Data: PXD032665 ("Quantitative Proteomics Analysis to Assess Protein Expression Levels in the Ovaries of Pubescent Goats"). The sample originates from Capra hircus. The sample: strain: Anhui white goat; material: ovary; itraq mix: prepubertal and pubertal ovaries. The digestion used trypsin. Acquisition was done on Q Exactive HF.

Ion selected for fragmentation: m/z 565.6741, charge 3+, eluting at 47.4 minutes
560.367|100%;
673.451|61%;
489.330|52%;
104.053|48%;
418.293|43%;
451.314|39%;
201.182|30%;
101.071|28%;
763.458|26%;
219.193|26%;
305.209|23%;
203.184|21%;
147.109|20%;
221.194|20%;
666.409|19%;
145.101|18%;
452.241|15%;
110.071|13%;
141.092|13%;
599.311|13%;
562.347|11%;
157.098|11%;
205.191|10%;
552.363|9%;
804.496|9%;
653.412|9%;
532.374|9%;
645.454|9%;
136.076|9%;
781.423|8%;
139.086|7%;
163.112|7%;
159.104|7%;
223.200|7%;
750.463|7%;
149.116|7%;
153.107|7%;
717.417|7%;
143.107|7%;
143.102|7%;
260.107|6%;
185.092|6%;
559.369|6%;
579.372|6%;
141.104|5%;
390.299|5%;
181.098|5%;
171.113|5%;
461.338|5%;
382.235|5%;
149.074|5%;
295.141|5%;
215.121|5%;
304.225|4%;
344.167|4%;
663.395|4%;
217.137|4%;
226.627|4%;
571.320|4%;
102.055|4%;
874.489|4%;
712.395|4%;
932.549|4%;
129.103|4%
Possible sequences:
* [+304.2054]-LAALMQPSQK[+304.2054] | confident
Calculated monoisotopic mass: 1694.0010 Da
Precursor mass error: -0.3 ppm
Intensity explained: 58%
Cleavages seen: 9 of 9
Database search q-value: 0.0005
Stretches of unproven order: none
Ions assigned:
| m/z | ion |
|---|---|
| 451.31 | y1 |
| 579.37 | y2 |
| 666.41 | y3 |
| 763.46 | y4 |
| 382.24 | y4 2+ |
| 418.29 | b1 |
| 489.33 | b2 |
| 560.37 | b3 |
| 673.45 | b4 |
| 804.50 | b5 |
| 932.55 | b6 |
| 562.35 | y2-NH3 |
| 874.49 | y5-NH3 |
| 390.30 | a1 |
| 461.34 | a2 |
| 532.37 | a3 |
| 645.45 | a4 |
| 157.10 | internal PS-CO |
| 185.09 | internal PS |
| 260.11 | internal MQ |
| 101.07 | imm. Q |
| 104.05 | imm. M |
| 305.21 | intact tag |